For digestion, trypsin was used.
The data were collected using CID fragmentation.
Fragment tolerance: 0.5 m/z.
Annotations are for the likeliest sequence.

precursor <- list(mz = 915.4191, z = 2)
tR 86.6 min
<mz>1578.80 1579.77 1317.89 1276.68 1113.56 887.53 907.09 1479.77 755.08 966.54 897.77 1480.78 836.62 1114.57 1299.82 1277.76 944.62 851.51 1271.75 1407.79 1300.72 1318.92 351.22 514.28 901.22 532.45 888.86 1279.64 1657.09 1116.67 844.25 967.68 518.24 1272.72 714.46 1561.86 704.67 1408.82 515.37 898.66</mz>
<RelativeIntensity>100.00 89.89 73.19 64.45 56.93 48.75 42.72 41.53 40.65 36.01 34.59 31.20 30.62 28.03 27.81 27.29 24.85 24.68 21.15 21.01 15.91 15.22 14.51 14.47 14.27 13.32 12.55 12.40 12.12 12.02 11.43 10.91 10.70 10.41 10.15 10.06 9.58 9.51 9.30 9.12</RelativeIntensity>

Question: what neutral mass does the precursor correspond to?
The neutral mass is 1828.824 Da, from (m/z − 1.00728) × 2.

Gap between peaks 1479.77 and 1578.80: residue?
That is a gap of 99.03, so it matches valine (V) (residue mass 99.07).

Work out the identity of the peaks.
351.22 = y3 +VPK[Label:13C(6)15N(2)], 714.46 = y6 +YAE, 851.51 = y7 +H, 966.54 = y8 +D, 1113.56 = y9 +F, 1276.68 = y10 +Y, 1407.79 = y11 +M, 704.67 = y11++, 755.08 = y12++ +T, 836.62 = y13++ +Y, 1116.67 = b9, 1279.64 = b10 +Y, 1479.77 = b12 +AE, 1578.80 = b13 +V, 967.68 = y8 13C, 1114.57 = y9 13C, 1277.76 = y10 13C, 1408.82 = y11 13C, 1480.78 = b12 13C, 1579.77 = b13 13C

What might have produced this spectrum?
1. GTYTMYFDHYAEVPK[Label:13C(6)15N(2)] [0.99]